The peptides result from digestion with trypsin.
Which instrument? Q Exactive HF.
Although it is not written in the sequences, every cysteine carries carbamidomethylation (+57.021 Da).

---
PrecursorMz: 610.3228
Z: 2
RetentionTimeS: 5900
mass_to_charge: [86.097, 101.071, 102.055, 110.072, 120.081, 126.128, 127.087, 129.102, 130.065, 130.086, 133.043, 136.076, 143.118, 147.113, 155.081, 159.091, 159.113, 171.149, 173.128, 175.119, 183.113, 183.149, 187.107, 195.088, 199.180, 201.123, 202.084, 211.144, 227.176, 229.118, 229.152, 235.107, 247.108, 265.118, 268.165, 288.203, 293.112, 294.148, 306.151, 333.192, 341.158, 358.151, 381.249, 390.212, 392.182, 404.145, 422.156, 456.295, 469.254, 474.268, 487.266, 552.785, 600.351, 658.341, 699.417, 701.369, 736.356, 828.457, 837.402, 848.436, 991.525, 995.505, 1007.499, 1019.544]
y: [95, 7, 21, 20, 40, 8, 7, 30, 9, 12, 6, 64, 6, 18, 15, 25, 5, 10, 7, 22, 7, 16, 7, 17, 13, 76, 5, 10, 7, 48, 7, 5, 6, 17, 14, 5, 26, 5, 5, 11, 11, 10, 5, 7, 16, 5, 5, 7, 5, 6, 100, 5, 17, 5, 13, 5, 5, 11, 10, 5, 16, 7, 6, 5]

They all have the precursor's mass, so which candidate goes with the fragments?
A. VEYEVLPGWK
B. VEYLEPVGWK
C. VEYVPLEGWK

A - VEYEVLPGWK.

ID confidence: almost certain, 99%
Matched peaks: 86.10 is L/I immonium, 102.06 is E immonium, 127.09 is int. PG-28, 129.10 is y(1)-18, 130.09 is y(1)-17, 136.08 is Y immonium, 147.11 is y(1), 155.08 is int. PG, 159.09 is W immonium, 183.15 is int. LP-28, 201.12 is a(2), 211.14 is int. LP, 229.12 is b(2), 265.12 is int. EY-28, 268.17 is int. LPG, 293.11 is int. EY, 333.19 is y(2), 341.16 is int. PGW, 390.21 is y(3), 392.18 is b(3), 404.15 is int. EYE-18, 422.16 is int. EYE, 469.25 is y(4)-18, 487.27 is y(4), 600.35 is y(5), 699.42 is y(6), 828.46 is y(7), 991.53 is y(8)